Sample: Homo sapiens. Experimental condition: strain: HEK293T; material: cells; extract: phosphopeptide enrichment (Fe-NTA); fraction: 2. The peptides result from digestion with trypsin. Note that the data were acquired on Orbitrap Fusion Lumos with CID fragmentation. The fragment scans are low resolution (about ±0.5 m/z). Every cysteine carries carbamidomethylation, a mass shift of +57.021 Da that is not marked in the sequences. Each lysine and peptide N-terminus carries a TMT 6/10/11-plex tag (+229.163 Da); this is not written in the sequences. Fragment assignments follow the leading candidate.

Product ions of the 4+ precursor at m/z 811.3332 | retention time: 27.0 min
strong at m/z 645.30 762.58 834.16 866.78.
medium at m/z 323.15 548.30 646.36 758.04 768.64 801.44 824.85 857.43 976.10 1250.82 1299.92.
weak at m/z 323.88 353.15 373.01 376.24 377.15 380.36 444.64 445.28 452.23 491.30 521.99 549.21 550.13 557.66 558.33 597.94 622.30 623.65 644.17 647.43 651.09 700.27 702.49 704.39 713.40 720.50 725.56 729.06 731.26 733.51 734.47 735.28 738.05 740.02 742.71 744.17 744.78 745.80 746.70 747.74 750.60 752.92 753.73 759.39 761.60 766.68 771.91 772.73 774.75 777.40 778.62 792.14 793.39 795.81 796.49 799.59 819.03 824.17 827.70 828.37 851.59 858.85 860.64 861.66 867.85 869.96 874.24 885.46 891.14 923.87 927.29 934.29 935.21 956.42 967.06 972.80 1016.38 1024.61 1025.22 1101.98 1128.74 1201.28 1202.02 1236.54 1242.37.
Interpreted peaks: y1+ +K = 376.24; y2+ +D = 491.30; y3+ +G = 548.30; y4+ +P = 645.30; b4+ = 759.39; b12++ = 869.96; b19+++ = 866.78; b14-H3PO4++ = 976.10; b17-H3PO4+++ = 758.04; b18-H3PO4++ = 1201.28; y4++ or b3++ = 323.15; b16+++ or b10-H3PO4++ = 735.28; y12-H2O++ or b18-H3PO4+++ = 801.44; b19-H3PO4++ or y20-H3PO4++ = 1250.82; y20++ or b19++ = 1299.92; y1+ isotope = 377.15; y3+ isotope = 549.21; y4+ isotope = 646.36
Best match: REEDEPEERS(+79.97)GDET(+79.97)PGS(+79.97)EVPGDK - good
Mods: phosphorylation on S10, phosphorylation on T14 and phosphorylation on S17 | Elemental formula: C117[13C]8H201N32[15N]2O60P3 | Theoretical neutral mass: 3241.3144 Da | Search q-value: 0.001 | From protein: Heterogeneous nuclear ribonucleoprotein U-like protein 2 (HNRNPUL2, Q1KMD3) | Organism: Homo sapiens | Precursor neutral mass: 3241.304 Da | Stretches of unproven order: R1-D4, E5-D12, E13-V19